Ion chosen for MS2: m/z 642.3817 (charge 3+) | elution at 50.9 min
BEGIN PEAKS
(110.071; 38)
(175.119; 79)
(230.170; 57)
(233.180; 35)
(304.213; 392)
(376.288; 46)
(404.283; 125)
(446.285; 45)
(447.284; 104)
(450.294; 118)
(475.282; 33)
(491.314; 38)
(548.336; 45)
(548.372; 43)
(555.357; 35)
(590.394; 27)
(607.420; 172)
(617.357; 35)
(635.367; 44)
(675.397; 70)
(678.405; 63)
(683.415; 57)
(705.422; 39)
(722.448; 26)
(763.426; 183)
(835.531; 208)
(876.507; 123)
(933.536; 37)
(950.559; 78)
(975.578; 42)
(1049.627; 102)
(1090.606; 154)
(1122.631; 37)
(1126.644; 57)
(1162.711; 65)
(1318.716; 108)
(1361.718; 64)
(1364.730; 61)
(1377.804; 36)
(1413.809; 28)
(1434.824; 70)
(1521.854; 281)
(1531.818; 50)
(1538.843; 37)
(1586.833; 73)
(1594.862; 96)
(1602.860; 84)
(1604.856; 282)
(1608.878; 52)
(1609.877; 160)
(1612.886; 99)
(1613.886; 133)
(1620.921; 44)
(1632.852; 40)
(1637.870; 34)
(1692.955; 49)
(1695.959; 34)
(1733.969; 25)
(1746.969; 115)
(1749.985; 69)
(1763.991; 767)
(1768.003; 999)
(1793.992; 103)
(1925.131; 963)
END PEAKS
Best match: (tmtpro)-VSGSQIVDIDK(tmtpro)R [99%]
Calculated mass: 1924.1239 Da
Intensity explained: 45%
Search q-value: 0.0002
Observed mass: 1924.123 Da
Stretches of unproven order: none
Annotated peaks: 175.12: y_1, 304.21: y_2++, 376.29: a_1, 404.28: b_1, 491.31: b_2, 548.34: b_3, 590.39: y_2-NH3, 607.42: y_2, 617.36: b_4-H2O, 635.37: b_4, 705.42: y_3-NH3, 722.45: y_3, 763.43: b_5, 835.53: y_4, 876.51: b_6, 933.54: y_5-NH3, 950.56: y_5, 975.58: b_7, 1049.63: y_6, 1090.61: b_8, 1162.71: y_7, 1318.72: b_10, 1377.80: y_9, 1434.82: y_10, 1521.85: y_11, 1925.13: p

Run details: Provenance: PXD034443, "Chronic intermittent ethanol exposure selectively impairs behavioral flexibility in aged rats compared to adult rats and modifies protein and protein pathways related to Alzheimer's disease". Material from Rattus norvegicus was analysed. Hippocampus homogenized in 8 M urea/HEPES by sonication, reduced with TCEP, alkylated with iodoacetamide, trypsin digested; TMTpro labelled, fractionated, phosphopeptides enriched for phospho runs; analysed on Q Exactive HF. Experimental condition: material: hippocampus; time: aged (70 weeks old at start); tmt mix: ethanol gavage and water gavage rats; fraction: 17. Peptides were generated by digestion with trypsin. Run on Q Exactive HF.